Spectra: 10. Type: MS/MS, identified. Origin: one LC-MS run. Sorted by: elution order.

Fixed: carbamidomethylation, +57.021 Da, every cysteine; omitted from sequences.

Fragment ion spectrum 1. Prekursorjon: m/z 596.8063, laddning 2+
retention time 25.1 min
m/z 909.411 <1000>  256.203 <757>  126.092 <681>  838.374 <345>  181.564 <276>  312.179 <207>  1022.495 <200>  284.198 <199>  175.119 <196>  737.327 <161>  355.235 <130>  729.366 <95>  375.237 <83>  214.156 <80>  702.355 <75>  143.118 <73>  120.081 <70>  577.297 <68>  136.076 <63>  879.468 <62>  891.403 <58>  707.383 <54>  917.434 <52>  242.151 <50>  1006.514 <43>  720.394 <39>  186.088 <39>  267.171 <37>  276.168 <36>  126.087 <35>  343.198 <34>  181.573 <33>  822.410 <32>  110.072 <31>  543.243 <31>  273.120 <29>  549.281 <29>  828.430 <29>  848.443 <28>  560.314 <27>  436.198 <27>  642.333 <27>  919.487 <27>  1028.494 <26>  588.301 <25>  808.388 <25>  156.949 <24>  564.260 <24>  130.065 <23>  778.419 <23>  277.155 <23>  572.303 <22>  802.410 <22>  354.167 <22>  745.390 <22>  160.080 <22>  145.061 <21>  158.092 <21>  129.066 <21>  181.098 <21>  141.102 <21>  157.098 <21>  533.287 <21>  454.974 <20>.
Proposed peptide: K[Acetyl]LATCSDSLR
Estimated confidence: high, 99%
Alternative assignments: n/a
Ion assignments: 175.119 (y(1) +R); 375.237 (y(3) +SL); 577.297 (y(5) +SD); 737.327 (y(6) +C); 838.374 (y(7) +T); 909.411 (y(8) +A); 1022.495 (y(9) +L); 284.198 (b(2) +K[Acetyl]L); 355.235 (b(3) +A); 158.092 (y(1)-NH3); 891.403 (y(8)-H2O); 267.171 (b(2)-NH3); 143.118 (a(1)); 256.203 (a(2)); 126.092 (K(ac)-NH3 immonium)

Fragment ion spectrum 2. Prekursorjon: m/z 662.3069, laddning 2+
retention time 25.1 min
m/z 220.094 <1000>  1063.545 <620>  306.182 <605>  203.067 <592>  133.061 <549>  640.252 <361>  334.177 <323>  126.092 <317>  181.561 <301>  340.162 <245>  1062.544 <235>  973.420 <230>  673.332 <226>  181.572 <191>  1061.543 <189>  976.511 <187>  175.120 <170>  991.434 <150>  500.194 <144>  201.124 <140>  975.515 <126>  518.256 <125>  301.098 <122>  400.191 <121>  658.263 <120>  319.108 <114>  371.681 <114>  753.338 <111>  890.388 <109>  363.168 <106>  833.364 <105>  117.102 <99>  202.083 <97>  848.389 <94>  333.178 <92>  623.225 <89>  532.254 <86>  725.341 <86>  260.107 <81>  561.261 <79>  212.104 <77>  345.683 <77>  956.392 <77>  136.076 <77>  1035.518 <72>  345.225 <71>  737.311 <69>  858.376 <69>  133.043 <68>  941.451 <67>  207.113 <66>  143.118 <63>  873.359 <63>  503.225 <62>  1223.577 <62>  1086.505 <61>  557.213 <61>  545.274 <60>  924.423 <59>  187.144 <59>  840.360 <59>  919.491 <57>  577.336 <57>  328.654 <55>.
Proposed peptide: K[Acetyl]YPNQCGTISN
Estimated confidence: fairly high, 95%
Alternative assignments: n/a
Ion assignments: 133.061 (y(1) +N); 220.094 (y(2) +S); 333.178 (y(3) +I); 334.177 (b(2) +K[Acetyl]Y); 545.274 (b(4) +PN); 673.332 (b(5) +Q); 833.364 (b(6) +C); 890.388 (b(7) +G); 991.434 (b(8) +T); 202.083 (y(2)-H2O); 203.067 (y(2)-NH3); 328.654 (b(5)-NH3(2+)); 873.359 (b(7)-NH3); 973.420 (b(8)-H2O); 1086.505 (b(9)-H2O); 143.118 (a(1)); 306.182 (a(2)); 201.124 (int. IS); 212.104 (int. PN); 301.098 (int. CGT-H2O); 319.108 (int. CGT); 340.162 (int. PNQ); 500.194 (int. PNQC); 503.225 (int. YPNQ); 557.213 (int. PNQCG); 658.263 (int. PNQCGT); 126.092 (K(ac)-NH3 immonium); 133.043 (C(cam) immonium); 136.076 (Y immonium)

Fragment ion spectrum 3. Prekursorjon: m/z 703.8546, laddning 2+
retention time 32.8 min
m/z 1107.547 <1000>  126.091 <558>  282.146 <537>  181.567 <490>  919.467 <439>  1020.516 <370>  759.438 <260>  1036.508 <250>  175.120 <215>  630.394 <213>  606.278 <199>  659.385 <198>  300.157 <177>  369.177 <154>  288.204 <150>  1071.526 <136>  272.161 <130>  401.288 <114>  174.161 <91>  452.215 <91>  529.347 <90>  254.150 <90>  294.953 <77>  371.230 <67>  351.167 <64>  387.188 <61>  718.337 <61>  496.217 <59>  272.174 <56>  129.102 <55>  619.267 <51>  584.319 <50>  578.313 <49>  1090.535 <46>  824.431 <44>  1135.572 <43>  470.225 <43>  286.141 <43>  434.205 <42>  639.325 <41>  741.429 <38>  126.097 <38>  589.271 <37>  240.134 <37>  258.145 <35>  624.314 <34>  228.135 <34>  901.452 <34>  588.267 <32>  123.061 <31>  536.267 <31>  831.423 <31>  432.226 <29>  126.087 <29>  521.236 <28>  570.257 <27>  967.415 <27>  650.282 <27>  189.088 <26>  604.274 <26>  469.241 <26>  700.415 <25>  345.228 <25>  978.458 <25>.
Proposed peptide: EK[Acetyl]STCETQILR
Estimated confidence: high, 99%
Alternative assignments: n/a
Ion assignments: 175.120 (y(1) +R); 288.204 (y(2) +L); 401.288 (y(3) +I); 529.347 (y(4) +Q); 630.394 (y(5) +T); 759.438 (y(6) +E); 919.467 (y(7) +C); 1020.516 (y(8) +T); 1107.547 (y(9) +S); 639.325 (y(10)(2+) +K[Acetyl]); 300.157 (b(2) +EK[Acetyl]); 387.188 (b(3) +S); 741.429 (y(6)-H2O); 901.452 (y(7)-H2O); 282.146 (b(2)-H2O); 369.177 (b(3)-H2O); 470.225 (b(4)-H2O); 272.161 (a(2)); 189.088 (int. ST); 240.134 (int. K[Acetyl]S-H2O); 258.145 (int. K[Acetyl]S); 126.091 (K(ac)-NH3 immonium)

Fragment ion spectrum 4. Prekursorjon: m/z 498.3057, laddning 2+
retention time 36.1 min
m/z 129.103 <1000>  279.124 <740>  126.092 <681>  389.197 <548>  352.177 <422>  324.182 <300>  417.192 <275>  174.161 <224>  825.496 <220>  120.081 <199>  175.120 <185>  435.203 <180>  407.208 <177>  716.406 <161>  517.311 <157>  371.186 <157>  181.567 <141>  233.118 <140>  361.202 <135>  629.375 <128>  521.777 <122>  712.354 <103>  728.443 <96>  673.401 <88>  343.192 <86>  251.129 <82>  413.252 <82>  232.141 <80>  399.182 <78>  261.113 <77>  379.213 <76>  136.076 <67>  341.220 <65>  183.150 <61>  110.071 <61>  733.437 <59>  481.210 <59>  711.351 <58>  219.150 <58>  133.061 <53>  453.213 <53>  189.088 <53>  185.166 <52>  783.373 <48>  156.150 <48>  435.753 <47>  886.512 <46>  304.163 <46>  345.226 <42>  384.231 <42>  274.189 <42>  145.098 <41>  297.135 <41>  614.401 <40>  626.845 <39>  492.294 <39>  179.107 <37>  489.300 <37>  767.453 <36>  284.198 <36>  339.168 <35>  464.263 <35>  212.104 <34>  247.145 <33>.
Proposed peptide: K[Acetyl]PNNLLVR
Estimated confidence: fairly high, 90%
Alternative assignments: n/a
Ion assignments: 175.120 (y(1) +R); 274.189 (y(2) +V); 614.401 (y(5) +NLL); 728.443 (y(6) +N); 825.496 (y(7) +P); 413.252 (y(7)(2+)); 489.300 (prec-H2O(2+)); 126.092 (K(ac)-NH3 immonium)

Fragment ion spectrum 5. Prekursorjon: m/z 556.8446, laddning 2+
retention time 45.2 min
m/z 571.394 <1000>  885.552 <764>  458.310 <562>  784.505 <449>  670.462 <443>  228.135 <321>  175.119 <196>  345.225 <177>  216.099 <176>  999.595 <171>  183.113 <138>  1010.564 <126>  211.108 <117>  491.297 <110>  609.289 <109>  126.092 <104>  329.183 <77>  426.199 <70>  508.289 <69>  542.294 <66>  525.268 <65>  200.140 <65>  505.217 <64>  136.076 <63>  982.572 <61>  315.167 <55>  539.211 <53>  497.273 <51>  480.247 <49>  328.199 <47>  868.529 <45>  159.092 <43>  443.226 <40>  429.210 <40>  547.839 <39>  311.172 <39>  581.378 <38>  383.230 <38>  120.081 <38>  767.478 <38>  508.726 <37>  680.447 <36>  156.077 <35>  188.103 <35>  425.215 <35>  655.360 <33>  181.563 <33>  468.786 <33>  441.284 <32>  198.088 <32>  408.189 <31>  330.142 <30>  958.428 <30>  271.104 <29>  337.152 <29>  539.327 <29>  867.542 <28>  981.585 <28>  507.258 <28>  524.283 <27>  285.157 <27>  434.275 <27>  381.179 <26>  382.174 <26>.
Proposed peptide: LNTNVILK[Acetyl]R
Estimated confidence: high, 99%
Alternative assignments: n/a
Ion assignments: 175.119 (y(1) +R); 345.225 (y(2) +K[Acetyl]); 458.310 (y(3) +L); 571.394 (y(4) +I); 670.462 (y(5) +V); 784.505 (y(6) +N); 885.552 (y(7) +T); 999.595 (y(8) +N); 228.135 (b(2) +LN); 329.183 (b(3) +T); 443.226 (b(4) +N); 542.294 (b(5) +V); 328.199 (y(2)-NH3); 441.284 (y(3)-NH3); 767.478 (y(6)-NH3); 867.542 (y(7)-H2O); 868.529 (y(7)-NH3); 434.275 (y(7)-H2O(2+)); 981.585 (y(8)-H2O); 982.572 (y(8)-NH3); 491.297 (y(8)-H2O(2+)); 211.108 (b(2)-NH3); 311.172 (b(3)-H2O); 425.215 (b(4)-H2O); 426.199 (b(4)-NH3); 524.283 (b(5)-H2O); 525.268 (b(5)-NH3); 200.140 (a(2)); 547.839 (prec-H2O(2+)); 188.103 (int. NT-CO); 198.088 (int. NT-H2O); 216.099 (int. NT); 315.167 (int. TNV); 330.142 (int. NTN); 429.210 (int. NTNV); 126.092 (K(ac)-NH3 immonium)

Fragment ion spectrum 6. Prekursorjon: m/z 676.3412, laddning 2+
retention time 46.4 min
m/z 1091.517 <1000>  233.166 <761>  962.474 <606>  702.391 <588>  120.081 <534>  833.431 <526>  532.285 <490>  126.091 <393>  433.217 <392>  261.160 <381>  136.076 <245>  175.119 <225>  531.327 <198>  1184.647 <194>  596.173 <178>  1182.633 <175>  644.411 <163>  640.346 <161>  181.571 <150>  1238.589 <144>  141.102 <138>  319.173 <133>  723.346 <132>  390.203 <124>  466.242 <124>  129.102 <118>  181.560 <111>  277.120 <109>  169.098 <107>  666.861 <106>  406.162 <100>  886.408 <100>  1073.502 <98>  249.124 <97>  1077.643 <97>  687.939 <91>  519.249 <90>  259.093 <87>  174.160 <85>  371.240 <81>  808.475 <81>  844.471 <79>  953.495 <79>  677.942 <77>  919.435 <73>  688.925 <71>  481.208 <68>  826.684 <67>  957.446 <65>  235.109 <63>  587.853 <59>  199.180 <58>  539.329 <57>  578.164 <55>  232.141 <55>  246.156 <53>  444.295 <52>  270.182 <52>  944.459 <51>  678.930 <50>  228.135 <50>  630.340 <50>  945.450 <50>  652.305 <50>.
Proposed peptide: LFEEMK[Acetyl]VNSGR
Estimated confidence: high, 99%
Alternative assignments: n/a
Ion assignments: 175.119 (y(1) +R); 232.141 (y(2) +G); 319.173 (y(3) +S); 433.217 (y(4) +N); 532.285 (y(5) +V); 702.391 (y(6) +K[Acetyl]); 833.431 (y(7) +M); 962.474 (y(8) +E); 1091.517 (y(9) +E); 1238.589 (y(10) +F); 261.160 (b(2) +LF); 390.203 (b(3) +E); 519.249 (b(4) +E); 944.459 (y(8)-H2O); 945.450 (y(8)-NH3); 1073.502 (y(9)-H2O); 233.166 (a(2)); 249.124 (int. FE-CO); 259.093 (int. EE); 270.182 (int. K[Acetyl]V); 277.120 (int. FE); 406.162 (int. FEE); 120.081 (F immonium); 126.091 (K(ac)-NH3 immonium)

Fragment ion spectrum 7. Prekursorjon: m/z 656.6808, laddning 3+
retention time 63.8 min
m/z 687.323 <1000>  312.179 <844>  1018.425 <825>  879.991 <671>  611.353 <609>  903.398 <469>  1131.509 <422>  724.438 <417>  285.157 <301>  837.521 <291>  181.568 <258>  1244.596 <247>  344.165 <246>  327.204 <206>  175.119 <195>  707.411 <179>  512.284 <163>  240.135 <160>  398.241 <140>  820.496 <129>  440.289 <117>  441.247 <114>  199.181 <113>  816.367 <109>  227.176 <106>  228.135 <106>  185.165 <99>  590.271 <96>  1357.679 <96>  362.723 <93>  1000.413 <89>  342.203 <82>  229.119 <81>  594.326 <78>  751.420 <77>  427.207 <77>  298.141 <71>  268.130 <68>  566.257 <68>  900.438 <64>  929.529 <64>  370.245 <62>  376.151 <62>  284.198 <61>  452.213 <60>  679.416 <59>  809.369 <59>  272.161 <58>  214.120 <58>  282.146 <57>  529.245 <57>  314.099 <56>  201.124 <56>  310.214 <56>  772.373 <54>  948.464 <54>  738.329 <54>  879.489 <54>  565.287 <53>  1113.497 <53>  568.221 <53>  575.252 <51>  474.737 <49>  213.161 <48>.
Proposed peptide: K[Acetyl]NINVLLIDSEPYDHR
Estimated confidence: fairly high, 85%
Alternative assignments: [Acetyl]-KNINVLLIDSEPYDHR, very low, 10%
Positional isomers that this scan does not fully resolve.
Ion assignments, assuming the first: 175.119 (y(1) +R); 312.179 (y(2) +H); 427.207 (y(3) +D); 590.271 (y(4) +Y); 687.323 (y(5) +P); 344.165 (y(5)(2+)); 816.367 (y(6) +E); 903.398 (y(7) +S); 1018.425 (y(8) +D); 1131.509 (y(9) +I); 566.257 (y(9)(2+)); 1244.596 (y(10) +L); 1357.679 (y(11) +L); 285.157 (b(2) +K[Acetyl]N); 398.241 (b(3) +I); 512.284 (b(4) +N); 611.353 (b(5) +V); 724.438 (b(6) +L); 362.723 (b(6)(2+)); 837.521 (b(7) +L); 1000.413 (y(8)-H2O); 1113.497 (y(9)-H2O); 268.130 (b(2)-NH3); 594.326 (b(5)-NH3); 707.411 (b(6)-NH3); 820.496 (b(7)-NH3); 370.245 (a(3)); 185.165 (int. VL-CO); 199.181 (int. LL-CO); 201.124 (int. ID-CO); 213.161 (int. VL); 214.120 (int. NV); 227.176 (int. LL); 228.135 (int. NI); 229.119 (int. ID); 327.204 (int. INV); 342.203 (int. LID); 376.151 (int. PYD); 440.289 (int. INVL); 441.247 (int. NINV)

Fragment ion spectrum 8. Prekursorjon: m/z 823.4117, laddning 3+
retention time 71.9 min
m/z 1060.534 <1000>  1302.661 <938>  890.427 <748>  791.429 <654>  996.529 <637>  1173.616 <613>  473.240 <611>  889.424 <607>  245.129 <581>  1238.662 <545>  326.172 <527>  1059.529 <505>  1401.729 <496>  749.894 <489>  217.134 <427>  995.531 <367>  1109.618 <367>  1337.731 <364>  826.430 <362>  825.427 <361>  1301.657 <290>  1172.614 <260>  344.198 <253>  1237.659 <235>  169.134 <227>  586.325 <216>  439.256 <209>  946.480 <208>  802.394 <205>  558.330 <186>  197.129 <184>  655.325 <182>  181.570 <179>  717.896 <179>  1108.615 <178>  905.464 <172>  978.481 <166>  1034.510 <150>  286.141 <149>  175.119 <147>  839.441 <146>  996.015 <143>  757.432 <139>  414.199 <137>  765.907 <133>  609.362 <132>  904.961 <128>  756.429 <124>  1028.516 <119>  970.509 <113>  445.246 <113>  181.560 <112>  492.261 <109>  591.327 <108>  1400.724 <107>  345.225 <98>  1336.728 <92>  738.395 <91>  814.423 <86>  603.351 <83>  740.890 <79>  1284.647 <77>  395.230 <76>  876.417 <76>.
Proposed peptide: DK[Acetyl]QVM[Oxidation]MFSATLSQEIRPICR
Estimated confidence: fairly high, 85%
Alternative assignments: n/a
Ion assignments: 175.119 (y(1) +R); 765.907 (y(13)(2+)); 839.441 (y(14)(2+) +F); 904.961 (y(15)(2+) +M); 978.481 (y(16)(2+) +M[Oxidation]); 286.141 (b(2) +DK[Acetyl]); 414.199 (b(3) +Q); 946.480 (y(16)-CH4SO(2+)); 905.464 (y(15)(2+) isotope)

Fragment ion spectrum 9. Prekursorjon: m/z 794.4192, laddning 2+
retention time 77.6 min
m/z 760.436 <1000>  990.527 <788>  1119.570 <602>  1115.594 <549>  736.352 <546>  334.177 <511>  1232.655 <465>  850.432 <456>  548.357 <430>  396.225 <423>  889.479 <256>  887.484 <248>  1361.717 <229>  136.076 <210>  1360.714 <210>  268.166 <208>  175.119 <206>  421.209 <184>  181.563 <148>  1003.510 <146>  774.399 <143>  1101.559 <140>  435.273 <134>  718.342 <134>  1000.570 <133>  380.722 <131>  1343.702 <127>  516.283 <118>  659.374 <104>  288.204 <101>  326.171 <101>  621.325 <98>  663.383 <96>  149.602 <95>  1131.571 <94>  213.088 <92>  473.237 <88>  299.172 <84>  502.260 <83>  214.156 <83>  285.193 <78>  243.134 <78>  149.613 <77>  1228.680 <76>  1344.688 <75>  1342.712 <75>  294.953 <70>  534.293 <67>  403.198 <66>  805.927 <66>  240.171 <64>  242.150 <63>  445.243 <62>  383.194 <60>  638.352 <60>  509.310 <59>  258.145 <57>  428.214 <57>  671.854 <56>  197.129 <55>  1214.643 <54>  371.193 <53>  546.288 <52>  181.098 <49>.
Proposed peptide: GSTNIDILDLEELR
Estimated confidence: high, 99%
Alternative assignments: n/a
Ion assignments: 175.119 (y(1) +R); 288.204 (y(2) +L); 546.288 (y(4) +EE); 659.374 (y(5) +L); 774.399 (y(6) +D); 887.484 (y(7) +L); 1000.570 (y(8) +I); 1115.594 (y(9) +D); 1228.680 (y(10) +I); 1342.712 (y(11) +N); 473.237 (b(5)); 445.243 (a(5))

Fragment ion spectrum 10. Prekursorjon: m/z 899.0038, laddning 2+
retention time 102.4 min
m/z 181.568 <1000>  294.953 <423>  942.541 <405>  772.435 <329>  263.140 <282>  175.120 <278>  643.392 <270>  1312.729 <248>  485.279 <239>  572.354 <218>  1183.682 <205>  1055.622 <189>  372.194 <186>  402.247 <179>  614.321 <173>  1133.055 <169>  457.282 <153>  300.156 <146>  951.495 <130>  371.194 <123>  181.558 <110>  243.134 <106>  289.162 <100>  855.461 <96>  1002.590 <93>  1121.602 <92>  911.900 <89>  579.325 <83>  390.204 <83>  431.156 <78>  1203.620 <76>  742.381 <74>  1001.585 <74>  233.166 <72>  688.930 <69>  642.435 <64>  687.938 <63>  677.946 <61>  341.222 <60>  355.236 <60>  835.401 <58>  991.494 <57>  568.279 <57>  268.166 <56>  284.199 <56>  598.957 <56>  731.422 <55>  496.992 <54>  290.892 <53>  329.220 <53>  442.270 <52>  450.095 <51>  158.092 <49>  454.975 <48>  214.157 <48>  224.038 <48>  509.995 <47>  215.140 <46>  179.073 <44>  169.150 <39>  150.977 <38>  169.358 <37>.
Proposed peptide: [Gln->pyro-Glu]-QIFIEQLK[Acetyl]EAGLINR
Estimated confidence: high, 99%
Alternative assignments: n/a
Ion assignments: 175.120 (y(1) +R); 289.162 (y(2) +N); 402.247 (y(3) +I); 572.354 (y(5) +GL); 643.392 (y(6) +A); 772.435 (y(7) +E); 942.541 (y(8) +K[Acetyl]); 1055.622 (y(9) +L); 1183.682 (y(10) +Q); 1312.729 (y(11) +E); 372.194 (b(3) +[Gln->pyro-Glu]-QIF); 485.279 (b(4) +I); 614.321 (b(5) +E); 742.381 (b(6) +Q); 855.461 (b(7) +L); 158.092 (y(1)-NH3); 457.282 (a(4)); 215.140 (int. IE-CO); 243.134 (int. IE); 284.199 (int. LK[Acetyl]); 300.156 (int. K[Acetyl]E); 341.222 (int. LIN); 355.236 (int. AGLI); 371.194 (int. IEQ); 390.204 (int. FIE)

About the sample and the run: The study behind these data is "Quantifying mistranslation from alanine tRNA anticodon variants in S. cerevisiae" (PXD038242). Sample species: Saccharomyces cerevisiae. Experimental condition: material: cells; medium: medium lacking leucine and uracil. Proteins were digested with trypsin. Instrument: Orbitrap Eclipse; fragmentation: HCD.